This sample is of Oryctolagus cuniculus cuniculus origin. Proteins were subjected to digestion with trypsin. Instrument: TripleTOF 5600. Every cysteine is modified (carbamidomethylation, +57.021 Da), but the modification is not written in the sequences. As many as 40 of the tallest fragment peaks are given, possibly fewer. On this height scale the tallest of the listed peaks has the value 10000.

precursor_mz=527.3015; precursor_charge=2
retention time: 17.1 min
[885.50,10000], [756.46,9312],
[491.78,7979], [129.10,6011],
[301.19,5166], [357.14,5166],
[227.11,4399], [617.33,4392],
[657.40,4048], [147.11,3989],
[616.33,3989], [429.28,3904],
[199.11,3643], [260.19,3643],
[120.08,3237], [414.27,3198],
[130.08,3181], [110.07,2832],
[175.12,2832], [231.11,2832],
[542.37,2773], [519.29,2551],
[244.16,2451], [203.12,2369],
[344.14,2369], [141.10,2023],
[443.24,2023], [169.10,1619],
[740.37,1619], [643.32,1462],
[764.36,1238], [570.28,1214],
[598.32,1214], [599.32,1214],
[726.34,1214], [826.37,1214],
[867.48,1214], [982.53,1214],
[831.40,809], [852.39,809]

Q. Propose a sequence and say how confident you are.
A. APEVDLKGPK
P(correct): 99%

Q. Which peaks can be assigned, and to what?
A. 147.11 [y1]; 244.16 [y2]; 301.19 [y3]; 429.28 [y4]; 542.37 [y5]; 657.40 [y6]; 756.46 [y7]; 885.50 [y8]; 491.78 [y9++]; 169.10 [b2]; 129.10 [y1-H2O]; 130.08 [y1-NH3]; 867.48 [y8-H2O]; 141.10 [a2]; 344.14 [internal-EVD]

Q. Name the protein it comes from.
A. AHNAK nucleoprotein (G1U7K4), residues 2102 to 2111; the same sequence is also encoded elsewhere (other genes: 3).

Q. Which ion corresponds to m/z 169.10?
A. That peak, m/z 169.10, is b2: the first 2 residues (AP), charge 1+.

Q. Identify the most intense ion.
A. The signal at m/z 885.50 is annotated y8: the last 8 residues (EVDLKGPK), charge 1+.

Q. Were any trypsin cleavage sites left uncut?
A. 1 found, after K7.